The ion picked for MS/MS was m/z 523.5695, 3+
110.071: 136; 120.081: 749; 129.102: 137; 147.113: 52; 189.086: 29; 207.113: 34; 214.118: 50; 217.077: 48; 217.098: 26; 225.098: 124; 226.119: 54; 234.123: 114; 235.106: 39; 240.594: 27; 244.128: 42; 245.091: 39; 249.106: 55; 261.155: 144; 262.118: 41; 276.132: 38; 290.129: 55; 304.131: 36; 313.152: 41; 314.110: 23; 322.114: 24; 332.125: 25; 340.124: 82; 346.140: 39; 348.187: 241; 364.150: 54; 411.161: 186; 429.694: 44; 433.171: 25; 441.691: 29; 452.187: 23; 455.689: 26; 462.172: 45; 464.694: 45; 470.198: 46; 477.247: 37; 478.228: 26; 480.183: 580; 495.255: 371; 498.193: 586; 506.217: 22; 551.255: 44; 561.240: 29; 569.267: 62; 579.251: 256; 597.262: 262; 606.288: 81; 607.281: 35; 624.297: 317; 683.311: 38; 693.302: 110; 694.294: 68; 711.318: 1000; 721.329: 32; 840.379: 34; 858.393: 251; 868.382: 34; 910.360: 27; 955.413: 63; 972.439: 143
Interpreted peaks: 147.113 y1; 261.155 y2; 348.187 y3; 495.255 y4; 624.297 y5; 858.393 y7; 972.439 y8; 225.098 b2; 340.124 b3; 411.161 b4; 498.193 b5; 597.262 b6; 429.694 b8^2; 129.102 y1-H2O; 244.128 y2-NH3; 477.247 y4-H2O; 478.228 y4-NH3; 606.288 y5-H2O; 955.413 y8-NH3; 322.114 b3-H2O; 480.183 b5-H2O; 240.594 b5-H2O^2; 579.251 b6-H2O; 290.129 b6-H2O^2; 464.694 b9-NH3^2; 470.198 a5; 569.267 a6; 207.113 int. FS-CO; 214.118 int. VN; 217.098 int. FS-H2O; 234.123 int. NF-CO; 235.106 int. FS; 262.118 int. NF; 346.140 int. FSE-H2O; 364.150 int. FSE; 110.071 imm(H); 120.081 imm(F)
First choice: HSDASVNFSEFSNK
How sure: very strong, 99%
Not ruled out: nothing close
Modified residues: none; Chemical formula: C67H97N19O25; Theoretical neutral mass: 1567.6903 Da; Precursor error: -2.3 ppm; Intensity explained: 73%; Precursor neutral mass: 1567.687 Da

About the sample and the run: Sample conditions: run type: standard. Acquired with HCD fragmentation. Material: synthetic peptides.